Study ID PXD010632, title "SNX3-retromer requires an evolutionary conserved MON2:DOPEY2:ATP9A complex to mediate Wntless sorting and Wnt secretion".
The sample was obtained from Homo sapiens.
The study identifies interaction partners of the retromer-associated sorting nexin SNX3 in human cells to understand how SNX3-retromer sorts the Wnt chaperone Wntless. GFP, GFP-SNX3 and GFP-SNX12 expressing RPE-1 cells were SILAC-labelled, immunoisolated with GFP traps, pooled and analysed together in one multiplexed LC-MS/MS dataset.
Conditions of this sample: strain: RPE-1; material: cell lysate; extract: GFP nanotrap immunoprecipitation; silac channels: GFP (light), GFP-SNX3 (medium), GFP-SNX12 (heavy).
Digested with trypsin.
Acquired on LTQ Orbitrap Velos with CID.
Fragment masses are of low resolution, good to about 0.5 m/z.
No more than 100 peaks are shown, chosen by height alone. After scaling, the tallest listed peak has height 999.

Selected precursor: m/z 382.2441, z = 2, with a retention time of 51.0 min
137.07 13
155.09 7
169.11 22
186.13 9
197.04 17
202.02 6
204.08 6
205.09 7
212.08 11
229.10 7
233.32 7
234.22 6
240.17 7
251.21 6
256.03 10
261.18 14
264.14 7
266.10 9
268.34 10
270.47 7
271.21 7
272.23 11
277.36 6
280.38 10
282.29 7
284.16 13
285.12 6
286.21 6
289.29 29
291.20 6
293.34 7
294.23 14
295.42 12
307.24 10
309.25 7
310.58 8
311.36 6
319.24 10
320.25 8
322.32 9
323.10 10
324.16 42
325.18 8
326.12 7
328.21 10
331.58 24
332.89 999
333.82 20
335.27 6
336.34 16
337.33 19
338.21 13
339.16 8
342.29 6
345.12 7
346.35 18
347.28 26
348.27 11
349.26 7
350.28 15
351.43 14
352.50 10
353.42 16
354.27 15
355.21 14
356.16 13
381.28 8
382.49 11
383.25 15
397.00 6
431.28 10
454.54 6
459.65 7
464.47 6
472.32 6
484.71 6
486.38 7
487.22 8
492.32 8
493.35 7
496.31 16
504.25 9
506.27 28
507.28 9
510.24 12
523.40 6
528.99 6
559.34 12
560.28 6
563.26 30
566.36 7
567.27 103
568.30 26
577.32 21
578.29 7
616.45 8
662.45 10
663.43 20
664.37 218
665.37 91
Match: VPADLLK[+8.0142]
Estimated confidence: leaning
Runners-up: none
Interpreted peaks:
ion	m/z
y6++	332.89
y6	664.37
y5	567.27
y6 13C	665.37
y5 13C	568.30
a2	169.11